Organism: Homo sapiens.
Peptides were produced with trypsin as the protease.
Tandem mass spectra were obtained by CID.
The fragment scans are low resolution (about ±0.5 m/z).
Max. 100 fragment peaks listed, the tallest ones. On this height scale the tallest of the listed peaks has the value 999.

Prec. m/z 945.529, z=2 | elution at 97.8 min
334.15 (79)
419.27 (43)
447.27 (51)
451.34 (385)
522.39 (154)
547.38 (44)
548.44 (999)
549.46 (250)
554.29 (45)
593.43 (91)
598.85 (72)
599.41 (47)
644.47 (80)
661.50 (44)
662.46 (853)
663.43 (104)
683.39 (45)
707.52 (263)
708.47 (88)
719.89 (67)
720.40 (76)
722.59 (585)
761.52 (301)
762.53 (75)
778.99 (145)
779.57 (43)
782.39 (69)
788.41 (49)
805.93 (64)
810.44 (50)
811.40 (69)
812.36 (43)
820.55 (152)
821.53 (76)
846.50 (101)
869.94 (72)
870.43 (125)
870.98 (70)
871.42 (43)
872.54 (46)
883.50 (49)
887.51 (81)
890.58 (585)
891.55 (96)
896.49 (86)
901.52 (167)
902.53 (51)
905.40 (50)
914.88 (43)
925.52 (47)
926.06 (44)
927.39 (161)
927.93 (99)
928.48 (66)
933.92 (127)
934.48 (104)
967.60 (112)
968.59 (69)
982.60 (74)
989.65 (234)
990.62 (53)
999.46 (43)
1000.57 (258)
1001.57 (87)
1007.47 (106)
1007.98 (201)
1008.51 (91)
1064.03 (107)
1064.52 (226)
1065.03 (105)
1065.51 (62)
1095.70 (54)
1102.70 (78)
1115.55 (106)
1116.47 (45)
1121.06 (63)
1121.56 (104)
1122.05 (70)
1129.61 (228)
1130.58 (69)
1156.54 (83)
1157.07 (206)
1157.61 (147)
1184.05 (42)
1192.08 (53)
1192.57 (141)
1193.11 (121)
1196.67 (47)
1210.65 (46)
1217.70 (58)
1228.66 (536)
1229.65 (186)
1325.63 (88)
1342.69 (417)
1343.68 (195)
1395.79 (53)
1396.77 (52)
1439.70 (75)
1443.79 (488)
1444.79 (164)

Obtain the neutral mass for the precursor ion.
(m/z − 1.00728) × 2 = 1889.043 Da.

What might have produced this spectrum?
* VYALPEDLVEVNPK[+304.2071] (confidence 0.99)

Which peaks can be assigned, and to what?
{"451.34": "y1", "548.44": "y2", "662.46": "y3", "761.52": "y4", "890.58": "y5", "989.65": "y6", "1102.70": "y7", "1217.70": "y8", "1443.79": "y10", "722.59": "y10(2+)", "778.99": "y11(2+)", "896.49": "y13(2+)", "334.15": "b3", "447.27": "b4", "788.41": "b7", "901.52": "b8", "1000.57": "b9", "1129.61": "b10", "1228.66": "b11", "1342.69": "b12", "1439.70": "b13", "644.47": "y3-H2O", "872.54": "y5-H2O", "883.50": "b8-H2O", "982.60": "b9-H2O", "1210.65": "b11-H2O", "1325.63": "b12-NH3", "419.27": "a4", "549.46": "y2+i", "663.43": "y3+i", "762.53": "y4+i", "891.55": "y5+i", "902.53": "b8+i", "990.62": "y6+i", "1001.57": "b9+i", "1130.58": "b10+i", "1229.65": "b11+i", "1343.68": "b12+i", "1444.79": "y10+i"}

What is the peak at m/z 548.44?
That's y2 at m/z 548.44, in other words the last 2 residues (PK), charge 1+.